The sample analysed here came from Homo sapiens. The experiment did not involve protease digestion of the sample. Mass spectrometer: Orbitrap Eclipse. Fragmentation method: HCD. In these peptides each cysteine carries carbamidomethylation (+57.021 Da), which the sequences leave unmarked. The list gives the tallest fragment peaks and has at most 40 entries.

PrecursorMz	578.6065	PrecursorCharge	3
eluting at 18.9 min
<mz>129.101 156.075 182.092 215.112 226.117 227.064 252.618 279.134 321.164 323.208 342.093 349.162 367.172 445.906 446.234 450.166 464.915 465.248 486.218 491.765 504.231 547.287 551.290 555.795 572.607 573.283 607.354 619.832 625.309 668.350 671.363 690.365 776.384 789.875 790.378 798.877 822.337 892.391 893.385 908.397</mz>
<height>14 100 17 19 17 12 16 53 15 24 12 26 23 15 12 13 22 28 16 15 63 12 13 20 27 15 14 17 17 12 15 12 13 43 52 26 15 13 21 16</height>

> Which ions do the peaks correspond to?
156.075 [y_1 +H], 504.231 [y_5], 252.618 [y_5²⁺], 491.765 [y_9²⁺], 555.795 [y_10²⁺ +Q], 619.832 [y_11²⁺ +Q], 668.350 [y_12²⁺ +P], 464.915 [y_13³⁺ +G], 227.064 [b_2 +[Gln->pyro-Glu]-QD], 342.093 [b_3 +D], 908.397 [b_8], 789.875 [b_15²⁺], 547.287 [y_10-NH3²⁺], 572.607 [parent-H2O³⁺], 226.117 [internal PQ], 323.208 [internal PPK], 349.162 [internal PGGH], 465.248 [y_13³⁺ isotope], 790.378 [b_15²⁺ isotope]

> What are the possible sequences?
[Gln->pyro-Glu]-QDDGPQQRPPKPGGHH (high)